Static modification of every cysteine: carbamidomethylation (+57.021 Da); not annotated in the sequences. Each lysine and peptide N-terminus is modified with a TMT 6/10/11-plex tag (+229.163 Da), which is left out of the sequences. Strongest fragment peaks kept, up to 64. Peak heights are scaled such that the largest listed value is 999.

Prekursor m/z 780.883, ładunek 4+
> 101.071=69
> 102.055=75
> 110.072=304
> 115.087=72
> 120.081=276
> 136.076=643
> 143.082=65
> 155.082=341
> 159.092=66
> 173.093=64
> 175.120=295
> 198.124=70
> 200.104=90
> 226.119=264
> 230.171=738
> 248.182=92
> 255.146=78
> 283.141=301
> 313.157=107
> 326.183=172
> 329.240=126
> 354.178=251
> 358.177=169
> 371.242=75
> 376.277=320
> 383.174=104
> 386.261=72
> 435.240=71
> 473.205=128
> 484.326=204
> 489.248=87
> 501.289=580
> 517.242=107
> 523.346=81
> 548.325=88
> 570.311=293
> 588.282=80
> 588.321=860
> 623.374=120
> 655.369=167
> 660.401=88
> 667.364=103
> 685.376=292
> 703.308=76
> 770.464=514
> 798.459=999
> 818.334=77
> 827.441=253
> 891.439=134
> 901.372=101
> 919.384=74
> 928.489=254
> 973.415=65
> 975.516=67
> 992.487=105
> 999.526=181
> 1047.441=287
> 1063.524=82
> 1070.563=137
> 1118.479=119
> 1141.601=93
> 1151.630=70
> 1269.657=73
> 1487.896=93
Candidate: VGDSPIPGAGAYADDTAGAAAATGNGDILM[Oxidation]R (prob. 0.90)
Modified residues: oxidation on M30
Intensity explained: 67%
Bond coverage: 13 of 30
Protein match: N(4)-(beta-N-acetylglucosaminyl)-L-asparaginase (AGA, P20933)
Residues: 235-265
Measured neutral mass: 3119.503 Da
Peak annotations:
136.076  immonium Y
175.120  y1
200.104  int(AGA)
226.119  int(PGA)
230.171  whole tag
283.141  int(PGAG)
329.240  b1
354.178  int(PGAGA)
371.242  y3-CH4SO
386.261  b2
435.240  y3
484.326  y4-CH4SO
501.289  b3
517.242  int(PGAGAY)
548.325  y4
570.311  b4-H2O
588.321  b4
667.364  b5-H2O
685.376  b5
770.464  a6
798.459  b6
827.441  y8-CH4SO
891.439  y8
928.489  y9-CH4SO
992.487  y9
999.526  y10-CH4SO
1063.524  y10
1070.563  y11-CH4SO
1141.601  y12-CH4SO
1151.630  b11
1269.657  y14-CH4SO

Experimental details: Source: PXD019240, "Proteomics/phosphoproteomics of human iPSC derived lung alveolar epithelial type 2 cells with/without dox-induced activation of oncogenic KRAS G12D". The origin of the sample is Homo sapiens. Sample conditions: strain: iPSC line with NKX2-1 GFP and SFTPC tdTomato reporters; material: iPSC-derived alveolar epithelial type 2 cells; genotype: doxycycline-inducible KRAS G12D in AAVS1; extract: whole proteome; tmt mix: doxycycline vs vehicle. The sample was digested using trypsin. These spectra were measured on Q Exactive HF-X. These are deconvoluted peaks, so an ion of higher charge, the precursor included, can appear at its 1+ m/z.